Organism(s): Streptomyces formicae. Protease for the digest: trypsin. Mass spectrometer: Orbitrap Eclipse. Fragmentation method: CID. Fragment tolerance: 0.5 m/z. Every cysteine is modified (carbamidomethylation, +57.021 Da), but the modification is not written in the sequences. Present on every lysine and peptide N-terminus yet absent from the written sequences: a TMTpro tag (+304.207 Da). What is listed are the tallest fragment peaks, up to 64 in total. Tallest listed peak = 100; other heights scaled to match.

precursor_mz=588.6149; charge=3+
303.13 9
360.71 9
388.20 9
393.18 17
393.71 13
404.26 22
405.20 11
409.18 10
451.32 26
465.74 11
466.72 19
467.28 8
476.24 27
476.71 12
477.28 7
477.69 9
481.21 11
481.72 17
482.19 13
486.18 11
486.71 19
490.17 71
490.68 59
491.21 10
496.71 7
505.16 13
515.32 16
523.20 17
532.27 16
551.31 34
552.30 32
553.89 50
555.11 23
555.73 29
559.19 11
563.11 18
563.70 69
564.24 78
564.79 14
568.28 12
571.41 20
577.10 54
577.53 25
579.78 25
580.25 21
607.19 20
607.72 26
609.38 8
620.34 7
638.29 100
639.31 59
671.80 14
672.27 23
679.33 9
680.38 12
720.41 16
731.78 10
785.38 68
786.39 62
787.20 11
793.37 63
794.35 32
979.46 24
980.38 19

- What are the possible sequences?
  DDSGNWFSFTQR
Certainty: 0.99
Alternative assignments: none in contention

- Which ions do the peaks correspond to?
  y2 at 303.13 | y3 at 404.26 | y4 at 551.31 | y5 at 638.29 | y6 at 785.38 | y6(2+) at 393.18 | y7(2+) at 486.71 | b4 at 679.33 | b5 at 793.37 | b6 at 979.46 | b6(2+) at 490.17 | b7(2+) at 564.24 | y5-H2O at 620.34 | b5 iso1 at 794.35 | b6 iso1 at 980.38